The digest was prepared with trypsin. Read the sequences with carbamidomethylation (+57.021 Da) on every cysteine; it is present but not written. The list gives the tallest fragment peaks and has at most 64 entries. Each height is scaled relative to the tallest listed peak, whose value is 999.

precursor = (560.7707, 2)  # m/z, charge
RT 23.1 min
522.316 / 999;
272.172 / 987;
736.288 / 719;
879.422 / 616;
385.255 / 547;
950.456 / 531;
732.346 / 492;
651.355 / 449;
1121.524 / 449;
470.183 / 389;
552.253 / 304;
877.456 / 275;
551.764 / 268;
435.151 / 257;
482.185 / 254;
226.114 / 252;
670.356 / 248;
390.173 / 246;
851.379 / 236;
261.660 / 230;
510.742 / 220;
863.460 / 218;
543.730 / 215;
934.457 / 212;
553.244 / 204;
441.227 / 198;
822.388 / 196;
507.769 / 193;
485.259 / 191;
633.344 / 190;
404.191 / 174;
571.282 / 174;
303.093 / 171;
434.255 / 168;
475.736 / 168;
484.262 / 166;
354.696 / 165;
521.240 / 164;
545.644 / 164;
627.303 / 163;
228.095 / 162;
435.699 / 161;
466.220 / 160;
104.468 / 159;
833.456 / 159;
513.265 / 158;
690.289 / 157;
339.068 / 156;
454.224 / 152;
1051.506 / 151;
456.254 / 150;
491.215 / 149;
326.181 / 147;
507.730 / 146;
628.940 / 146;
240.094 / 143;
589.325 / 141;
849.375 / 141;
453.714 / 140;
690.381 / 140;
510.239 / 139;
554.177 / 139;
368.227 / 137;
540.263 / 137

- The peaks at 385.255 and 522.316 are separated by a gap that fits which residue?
  The residue mass of histidine (H) is 137.059, which matches the gap of 137.061.

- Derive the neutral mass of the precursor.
  By the relation M = (m/z − 1.00728) × 2, M is 1119.527 Da.

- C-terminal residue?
  Arginine [R].

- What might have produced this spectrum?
  [Gln->pyro-Glu]-QQETEHIPR, probability 98%

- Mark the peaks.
  240.094 b2
261.660 y4 2+
272.172 y2
326.181 y5 2+
368.227 y3-NH3
385.255 y3
441.227 y7 2+
470.183 b4
522.316 y4
551.764 prec-H2O 2+
552.253 prec-NH3 2+
633.344 y5-H2O
651.355 y5
736.288 b6
849.375 b7